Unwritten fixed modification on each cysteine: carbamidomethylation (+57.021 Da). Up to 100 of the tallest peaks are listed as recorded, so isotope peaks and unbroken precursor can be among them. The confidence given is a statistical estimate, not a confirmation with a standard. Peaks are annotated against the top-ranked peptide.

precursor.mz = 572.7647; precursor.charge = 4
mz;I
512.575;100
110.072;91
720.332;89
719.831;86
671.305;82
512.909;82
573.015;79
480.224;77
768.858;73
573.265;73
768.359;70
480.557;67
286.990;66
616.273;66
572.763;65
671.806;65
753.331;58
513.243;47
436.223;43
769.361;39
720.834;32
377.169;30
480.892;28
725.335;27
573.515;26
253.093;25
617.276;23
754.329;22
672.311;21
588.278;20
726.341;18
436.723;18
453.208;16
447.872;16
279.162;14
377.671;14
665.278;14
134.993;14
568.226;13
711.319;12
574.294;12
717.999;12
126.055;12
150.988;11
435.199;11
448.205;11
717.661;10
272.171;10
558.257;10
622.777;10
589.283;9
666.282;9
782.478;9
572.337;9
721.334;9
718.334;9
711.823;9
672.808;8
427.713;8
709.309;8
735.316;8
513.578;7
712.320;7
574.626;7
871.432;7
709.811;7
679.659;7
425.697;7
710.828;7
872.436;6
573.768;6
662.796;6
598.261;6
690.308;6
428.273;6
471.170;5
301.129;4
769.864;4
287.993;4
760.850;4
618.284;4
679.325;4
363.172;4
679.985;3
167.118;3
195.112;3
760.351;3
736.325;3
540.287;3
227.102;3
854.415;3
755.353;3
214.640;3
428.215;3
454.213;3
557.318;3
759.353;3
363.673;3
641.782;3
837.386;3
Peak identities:
* 272.171 = y2
* 428.273 = y3
* 214.640 = y3++
* 557.318 = y4
* 279.162 = y4++
* 871.432 = y7
* 436.223 = y7++
* 558.257 = y9++
* 622.777 = y10++
* 671.305 = y11++
* 447.872 = y11+++
* 719.831 = y12++
* 480.224 = y12+++
* 768.359 = y13++
* 512.575 = y13+++
* 679.325 = y17+++
* 717.661 = y18+++
* 253.093 = b2
* 453.208 = b4
* 616.273 = b5
* 753.331 = b6
* 377.169 = b6++
* 425.697 = b7++
* 709.309 = b12++
* 540.287 = y4-NH3
* 854.415 = y7-NH3
* 427.713 = y7-NH3++
* 662.796 = y11-NH3++
* 710.828 = y12-H2O++
* 711.319 = y12-NH3++
* 759.353 = y13-H2O++
* 435.199 = b4-H2O
* 598.261 = b5-H2O
* 735.316 = b6-H2O
* 588.278 = a5
* 725.335 = a6
* 572.763 = precursor++++
* 167.118 = internal-PP-CO
* 195.112 = internal-PP
* 227.102 = internal-PE
* 301.129 = internal-YH
* 471.170 = internal-PEED
* 568.226 = internal-PPEED
* 665.278 = internal-PPPEED
* 110.072 = immonium H
* 377.671 = b6++ M+1
* 428.215 = y7-NH3++ M+1
* 436.723 = y7++ M+1
* 448.205 = y11+++ M+1
* 454.213 = b4 M+1
* 480.557 = y12+++ M+1
* 480.892 = y12+++ M+2
* 512.909 = y13+++ M+1
* 513.243 = y13+++ M+2
* 513.578 = y13+++ M+3
* 573.015 = precursor++++ M+1
* 573.265 = precursor++++ M+2
* 573.515 = precursor++++ M+3
* 589.283 = a5 M+1
* 617.276 = b5 M+1
* 618.284 = b5 M+2
* 666.282 = internal-PPPEED M+1
* 671.806 = y11++ M+1
* 672.311 = y11++ M+2
* 672.808 = y11++ M+3
* 679.659 = y17+++ M+1
* 709.811 = b12++ M+1
* 711.823 = y12-NH3++ M+1
* 712.320 = y12-NH3++ M+2
* 717.999 = y18+++ M+1
* 718.334 = y18+++ M+2
* 720.332 = y12++ M+1
* 720.834 = y12++ M+2
* 721.334 = y12++ M+3
* 726.341 = a6 M+1
* 736.325 = b6-H2O M+1
* 754.329 = b6 M+1
* 768.858 = y13++ M+1
* 769.361 = y13++ M+2
* 769.864 = y13++ M+3
* 872.436 = y7 M+1
Candidate peptides:
  HDSLYHPPPEEDQGEERPR [99%]
Modified residues: none; Elemental formula: C97H142N30O35; Monoisotopic mass: 2287.0254 Da; Mass error: +1.9 ppm; Share of listed intensity explained: 92%; Species: Homo sapiens; Observed mass: 2287.030 Da

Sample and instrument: The material is from Homo sapiens. Ion dissociation was performed by HCD.